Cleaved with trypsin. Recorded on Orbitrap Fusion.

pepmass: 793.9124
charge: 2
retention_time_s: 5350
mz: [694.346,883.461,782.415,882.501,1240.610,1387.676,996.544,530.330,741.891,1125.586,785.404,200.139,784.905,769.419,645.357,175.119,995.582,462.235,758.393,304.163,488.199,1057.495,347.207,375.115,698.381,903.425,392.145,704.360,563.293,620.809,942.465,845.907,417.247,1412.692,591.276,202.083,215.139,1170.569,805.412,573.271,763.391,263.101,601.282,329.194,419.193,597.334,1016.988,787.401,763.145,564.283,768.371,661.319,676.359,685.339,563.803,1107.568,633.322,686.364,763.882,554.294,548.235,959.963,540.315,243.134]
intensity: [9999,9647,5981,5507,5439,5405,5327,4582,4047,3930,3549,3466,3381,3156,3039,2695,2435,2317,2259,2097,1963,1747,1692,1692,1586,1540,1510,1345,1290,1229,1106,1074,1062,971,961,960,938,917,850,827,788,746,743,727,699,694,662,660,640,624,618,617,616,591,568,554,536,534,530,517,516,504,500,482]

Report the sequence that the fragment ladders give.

Charge 2+ and m/z 793.9124 put the neutral mass of the precursor at 1585.810 Da.

y series, C-terminal residue first, counted from water plus a proton (19.018):
y1 175.119: +156.101 = R
y2 304.163: +129.044 = E
y3 417.247: +113.084 = L/I
y4 530.330: +113.083 = L/I
y5 645.357: +115.027 = D
y6 782.415: +137.058 = H
y7 883.461: +101.046 = T
y8 996.544: +113.083 = L/I
y9 1125.586: +129.042 = E
y10 1240.610: +115.024 = D
y11 1387.676: +147.066 = F
Subtract the last y ion from the whole peptide (MH+): 199.14 = a gap (could be A + K, in either order)

b ladder, read from the N-terminal end, beginning with a proton (1.007):
b2 200.139: +199.132 = a gap (could be A + K, in either order)
b3 347.207: +147.068 = F
b4 462.235: +115.028 = D
b5 591.276: +129.041 = E
b6 704.360: +113.084 = L/I
b7 805.412: +101.052 = T
b8 942.465: +137.053 = H
b9 1057.495: +115.030 = D
b10 1170.569: +113.074 = L/I
b12 1412.692: +242.123 = a gap (could be E + L/I, or K + N, in either order)
Difference between MH+ less water and the last b ion: 156.11 = R

Partial sequence: (199.132 Da)FDELTHDLLER. L = Leu or Ile.

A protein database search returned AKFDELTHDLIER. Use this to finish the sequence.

199.132 = AK (calculated 199.132)
Total: 1585.810 Da calculated, 1585.810 Da from the precursor.

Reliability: very high, 99%
Fragment matches:
y1	175.119
b2	200.139
int(LT)	215.139
int(EL)	243.134
int(FD)	263.101
y2	304.163
b3-H2O	329.194
b3	347.207
int(FDE)	392.145
y3	417.247
b4	462.235
y4	530.330
y9-H2O²⁺	554.294
y9²⁺	563.293
b5-H2O	573.271
b5	591.276
y10²⁺	620.809
b11-H2O²⁺	633.322
y5	645.357
y11-H2O²⁺	685.339
y11²⁺	694.346
b6	704.360
y12²⁺	758.393
y6	782.415
precursor-H2O²⁺	784.905
precursor-NH3²⁺	785.404
b7-H2O	787.401
b7	805.412
y7	883.461
b8	942.465
y8	996.544
b9	1057.495
y9-H2O	1107.568
y9	1125.586
b10	1170.569
y10	1240.610
y11	1387.676
b12	1412.692